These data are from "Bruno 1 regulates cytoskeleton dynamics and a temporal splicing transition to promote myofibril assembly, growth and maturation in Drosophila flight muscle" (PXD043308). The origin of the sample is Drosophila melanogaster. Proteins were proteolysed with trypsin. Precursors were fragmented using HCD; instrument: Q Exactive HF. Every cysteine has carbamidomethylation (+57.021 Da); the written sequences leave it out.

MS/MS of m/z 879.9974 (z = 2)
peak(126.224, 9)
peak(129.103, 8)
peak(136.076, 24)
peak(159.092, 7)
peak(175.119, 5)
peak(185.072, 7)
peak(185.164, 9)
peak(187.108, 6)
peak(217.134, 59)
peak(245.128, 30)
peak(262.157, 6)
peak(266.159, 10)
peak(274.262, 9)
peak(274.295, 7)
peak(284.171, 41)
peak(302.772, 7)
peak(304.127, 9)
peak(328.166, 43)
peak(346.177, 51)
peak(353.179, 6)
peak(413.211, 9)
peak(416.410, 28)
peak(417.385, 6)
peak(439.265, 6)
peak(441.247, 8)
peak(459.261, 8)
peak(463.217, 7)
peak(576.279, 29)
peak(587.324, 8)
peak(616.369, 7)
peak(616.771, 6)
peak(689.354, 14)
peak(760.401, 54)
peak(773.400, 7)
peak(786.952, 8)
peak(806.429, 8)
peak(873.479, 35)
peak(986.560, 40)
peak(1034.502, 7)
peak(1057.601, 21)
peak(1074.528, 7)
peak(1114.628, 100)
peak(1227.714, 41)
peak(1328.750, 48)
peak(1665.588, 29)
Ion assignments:
129.103	y1-H2O
136.076	imm(Y)
187.108	b2
217.134	int(PF-CO)
245.128	int(PF)
266.159	y2-H2O
284.171	y2
328.166	int(PFT-H2O)
346.177	int(PFT)
413.211	y3
459.261	int(PFTL)
576.279	y4
689.354	y5
760.401	y6
786.952	y14^2
873.479	y7
986.560	y8
1057.601	y9
1114.628	y10
1227.714	y11
1328.750	y12
ID: VSPFTLGALIALYEHK
Assignment confidence: 0.99
Calculated monoisotopic mass: 1757.9716 Da
Precursor error: +4.9 ppm
Explained intensity: 76%
Bond coverage: 12 of 15
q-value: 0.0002
Species: Drosophila melanogaster
Precursor neutral mass: 1757.980 Da